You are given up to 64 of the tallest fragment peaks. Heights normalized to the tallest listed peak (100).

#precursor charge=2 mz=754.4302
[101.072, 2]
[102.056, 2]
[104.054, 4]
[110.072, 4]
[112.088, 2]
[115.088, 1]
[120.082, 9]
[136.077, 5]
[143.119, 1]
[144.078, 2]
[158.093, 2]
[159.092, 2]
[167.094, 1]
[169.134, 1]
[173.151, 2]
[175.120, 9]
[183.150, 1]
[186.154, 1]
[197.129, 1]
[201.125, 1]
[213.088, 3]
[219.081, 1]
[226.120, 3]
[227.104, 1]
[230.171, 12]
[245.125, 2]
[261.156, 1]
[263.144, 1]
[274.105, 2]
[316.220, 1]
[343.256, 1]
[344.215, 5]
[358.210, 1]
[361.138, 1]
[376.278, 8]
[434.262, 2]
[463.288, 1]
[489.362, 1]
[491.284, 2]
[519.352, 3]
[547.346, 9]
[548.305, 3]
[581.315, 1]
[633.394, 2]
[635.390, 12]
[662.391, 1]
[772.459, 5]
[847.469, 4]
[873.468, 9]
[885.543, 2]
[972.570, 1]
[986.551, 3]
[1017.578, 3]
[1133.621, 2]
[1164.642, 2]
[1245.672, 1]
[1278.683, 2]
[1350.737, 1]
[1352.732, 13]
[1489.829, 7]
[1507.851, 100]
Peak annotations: 175.120 = y1 +R; 635.390 = y5; 847.469 = y7 +PD; 1017.578 = y9 +GL; 1164.642 = y10 +F; 344.215 = b1 +(tmt)-N; 491.284 = b2 +F; 548.305 = b3 +G; 873.468 = b6 +LPD; 986.551 = b7 +I; 1133.621 = b8 +F; 158.093 = y1-NH3; 245.125 = y2-NH3; 358.210 = y3-NH3; 316.220 = a1; 463.288 = a2; 1507.851 = prec; 112.088 = immonium R-NH3; 120.082 = immonium F; 230.171 = tag ion
Putative IDs:
- (tmt)-NFGLPDIFLSR - 99%
Modifications: a TMT 6/10/11-plex tag on the N-terminus
Monoisotopic mass: 1506.8398 Da
Matched intensity: 64%
Backbone bonds with an ion: 8 of 10
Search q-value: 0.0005
Measured neutral mass: 1506.846 Da

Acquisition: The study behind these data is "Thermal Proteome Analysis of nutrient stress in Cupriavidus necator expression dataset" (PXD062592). Sampled organism(s): Cupriavidus necator H16. The enzyme used for digestion was trypsin. These spectra were measured on Q Exactive. Where isotope peaks gave a fragment's charge, it was converted to its singly charged m/z.